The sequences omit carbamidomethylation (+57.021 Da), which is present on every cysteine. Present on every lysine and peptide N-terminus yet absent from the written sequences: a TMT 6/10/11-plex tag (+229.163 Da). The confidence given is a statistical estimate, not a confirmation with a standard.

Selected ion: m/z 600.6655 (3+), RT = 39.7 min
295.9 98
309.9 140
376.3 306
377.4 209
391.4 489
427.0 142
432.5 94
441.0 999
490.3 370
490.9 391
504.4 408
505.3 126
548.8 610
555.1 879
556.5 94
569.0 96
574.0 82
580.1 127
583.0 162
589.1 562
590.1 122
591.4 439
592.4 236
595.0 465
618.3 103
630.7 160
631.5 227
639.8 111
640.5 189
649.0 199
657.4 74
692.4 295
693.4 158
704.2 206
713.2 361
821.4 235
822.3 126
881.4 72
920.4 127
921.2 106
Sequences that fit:
1. HNHYVVETSQK (confidence 99%)
Chemical formula: C74[13C]8H128N20[15N]2O23 | Error: +0.8 ppm | Intensity explained: 61% | Backbone bonds with an ion: 8 of 10 | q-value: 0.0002 | Organism: Paratrimastix pyriformis | Precursor neutral mass: 1798.975 Da | Order not fixed by the main ion series: H1-H3
Fragment matches:
376.3 → y1
504.4 → y2
591.4 → y3
692.4 → y4
821.4 → y5
920.4 → y6
618.3 → b3
309.9 → b3²⁺
391.4 → b4²⁺
441.0 → b5²⁺
490.3 → b6²⁺
555.1 → b7²⁺
649.0 → b9²⁺
713.2 → b10²⁺
583.0 → y8-H2O²⁺
595.0 → precursor-H2O³⁺
505.3 → y2 13C
693.4 → y4 13C
822.3 → y5 13C

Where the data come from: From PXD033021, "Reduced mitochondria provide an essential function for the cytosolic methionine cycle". Species: Paratrimastix pyriformis. Experimental condition: material: cells; tmt channels: differential centrifugation subcellular fractions (LOPIT). For digestion, trypsin was used. Spectra from Orbitrap Fusion, fragmentation method CID. Fragment tolerance: 0.5 m/z.